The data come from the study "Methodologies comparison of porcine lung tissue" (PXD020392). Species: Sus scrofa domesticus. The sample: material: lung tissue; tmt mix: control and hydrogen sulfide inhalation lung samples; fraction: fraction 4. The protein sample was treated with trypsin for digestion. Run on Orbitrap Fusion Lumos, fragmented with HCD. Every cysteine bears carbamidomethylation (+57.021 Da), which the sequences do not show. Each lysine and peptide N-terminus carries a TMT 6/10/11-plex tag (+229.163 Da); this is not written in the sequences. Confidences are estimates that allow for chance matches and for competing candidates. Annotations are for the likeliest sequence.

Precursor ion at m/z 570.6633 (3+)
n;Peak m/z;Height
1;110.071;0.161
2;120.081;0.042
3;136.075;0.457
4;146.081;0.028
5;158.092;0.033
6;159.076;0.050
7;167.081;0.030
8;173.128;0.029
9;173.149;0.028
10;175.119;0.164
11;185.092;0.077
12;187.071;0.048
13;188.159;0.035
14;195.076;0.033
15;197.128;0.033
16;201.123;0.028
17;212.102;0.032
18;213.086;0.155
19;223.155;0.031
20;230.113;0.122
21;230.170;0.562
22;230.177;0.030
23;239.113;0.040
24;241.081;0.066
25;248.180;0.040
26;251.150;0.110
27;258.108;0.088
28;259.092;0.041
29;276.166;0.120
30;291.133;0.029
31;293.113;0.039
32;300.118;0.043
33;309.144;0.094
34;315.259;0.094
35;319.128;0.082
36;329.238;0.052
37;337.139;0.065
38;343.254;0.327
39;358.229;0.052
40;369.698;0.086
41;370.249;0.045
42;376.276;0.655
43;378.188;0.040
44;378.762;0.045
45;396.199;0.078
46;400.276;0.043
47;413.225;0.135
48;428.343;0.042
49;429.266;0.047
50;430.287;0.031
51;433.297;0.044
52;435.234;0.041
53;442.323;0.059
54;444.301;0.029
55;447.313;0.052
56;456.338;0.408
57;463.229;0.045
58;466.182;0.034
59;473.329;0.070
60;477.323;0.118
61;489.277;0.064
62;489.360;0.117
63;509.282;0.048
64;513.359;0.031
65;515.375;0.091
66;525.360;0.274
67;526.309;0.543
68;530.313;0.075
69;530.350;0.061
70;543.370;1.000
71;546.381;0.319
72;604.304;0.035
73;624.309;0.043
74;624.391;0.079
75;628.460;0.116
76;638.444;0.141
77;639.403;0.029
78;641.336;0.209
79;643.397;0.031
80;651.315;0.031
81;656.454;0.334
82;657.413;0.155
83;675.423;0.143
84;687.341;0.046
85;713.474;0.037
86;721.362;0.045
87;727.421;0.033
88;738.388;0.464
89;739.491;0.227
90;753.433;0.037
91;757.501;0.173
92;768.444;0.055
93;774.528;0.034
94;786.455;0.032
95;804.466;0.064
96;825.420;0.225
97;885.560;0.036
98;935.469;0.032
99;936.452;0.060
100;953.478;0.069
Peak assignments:
y1 +R 175.119
y2 +T 276.166
y3 +H 413.225
y4 +L 526.309
y5 +D 641.336
y6 +P 738.388
y6++ 369.698
y7 +S 825.420
y8 +Q 953.478
b1 +L 343.254
b2 +L 456.338
b3 +S 543.370
b4 +L 656.454
b5 +T 757.501
b6 +Q 885.560
y1-NH3 158.092
y3-NH3 396.199
y4-NH3 509.282
y5-NH3 624.309
y6-NH3 721.362
y8-H2O 935.469
y8-NH3 936.452
b3-H2O 525.360
b4-H2O 638.444
b5-H2O 739.491
a1 315.259
a2 428.343
a3 515.375
a4 628.460
int. SP-H2O 167.081
int. LS-CO 173.128
int. SP 185.092
int. LS 201.123
int. TQ-H2O 212.102
int. PD 213.086
int. LH-CO 223.155
int. TQ 230.113
int. HT 239.113
int. LH 251.150
int. SPD 300.118
int. PDLH 463.229
immonium H 110.071
intact tag 230.170
Peptide: LLSLTQSPDLHTR
Reliability: 99%
Mods: only the fixed ones
Calculated mass: 1708.9675 Da
Precursor error: +0.3 ppm
Matched intensity: 62%
Backbone bonds with an ion: 12 of 12
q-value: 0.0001
Precursor neutral mass: 1708.968 Da